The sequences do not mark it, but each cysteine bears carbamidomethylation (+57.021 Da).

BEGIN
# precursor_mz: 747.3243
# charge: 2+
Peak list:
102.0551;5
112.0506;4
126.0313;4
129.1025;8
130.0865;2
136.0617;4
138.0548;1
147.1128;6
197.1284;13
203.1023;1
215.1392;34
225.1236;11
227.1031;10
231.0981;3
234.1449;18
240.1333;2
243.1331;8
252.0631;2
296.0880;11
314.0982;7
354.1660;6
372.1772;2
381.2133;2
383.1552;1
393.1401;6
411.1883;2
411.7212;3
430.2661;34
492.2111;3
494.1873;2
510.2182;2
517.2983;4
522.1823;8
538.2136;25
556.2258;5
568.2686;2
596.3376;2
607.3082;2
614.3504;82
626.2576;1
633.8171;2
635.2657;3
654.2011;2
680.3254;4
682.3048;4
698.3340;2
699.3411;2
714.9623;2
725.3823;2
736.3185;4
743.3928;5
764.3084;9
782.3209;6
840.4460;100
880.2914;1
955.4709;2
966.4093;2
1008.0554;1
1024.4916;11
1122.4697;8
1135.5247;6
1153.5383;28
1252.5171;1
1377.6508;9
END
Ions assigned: a1 = 102.06, y1-H2O = 129.10, y1-NH3 = 130.09, y1 = 147.11, internal PV = 197.13, a2 = 215.14, b2-H2O = 225.12, internal PE = 227.10, y2 = 234.14, b2 = 243.13, b3-H2O = 354.17, b3 = 372.18, internal PSPV = 381.21, internal PEPS = 411.19, y8-H2O^2 = 411.72, y4 = 430.27, y5 = 517.30, b5-H3PO4 = 556.23, y6-H2O = 596.34, internal PEPSPV = 607.31, y6 = 614.35, y11^2 = 626.26, y12-H3PO4^2 = 633.82, b5 = 654.20, precursor-H3PO4^2 = 698.33, y7-H2O = 725.38, y7 = 743.39, b7-H3PO4 = 782.32, y8 = 840.45, b7 = 880.29, y9 = 955.47, b9-H3PO4 = 966.41, y10-H3PO4 = 1024.49, y10 = 1122.47, y11-H3PO4 = 1153.54
Top candidate: EIES[+79.9663]DPEPSPVSK
Posterior probability: 0.99
Mods: phosphorylation on S4
Elemental formula: C60H97N14O28P
Monoisotopic mass: 1492.6334 Da
Precursor error: +0.4 ppm
Share of listed intensity explained: 76%
Backbone bonds with an ion: 10 of 12
Order not shown by the fragments: E1-I2, P10-V11

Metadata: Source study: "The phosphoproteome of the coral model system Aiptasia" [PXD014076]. Sample organism: Exaiptasia diaphana. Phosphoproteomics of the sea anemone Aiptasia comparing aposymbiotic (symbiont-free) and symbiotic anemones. Sample details: material: whole anemones; extract: TiO2 phosphopeptide enrichment after high pH fractionation. Proteolytic enzyme: trypsin. Processing: isotope clusters collapsed and converted to charge 1; other peaks left as measured.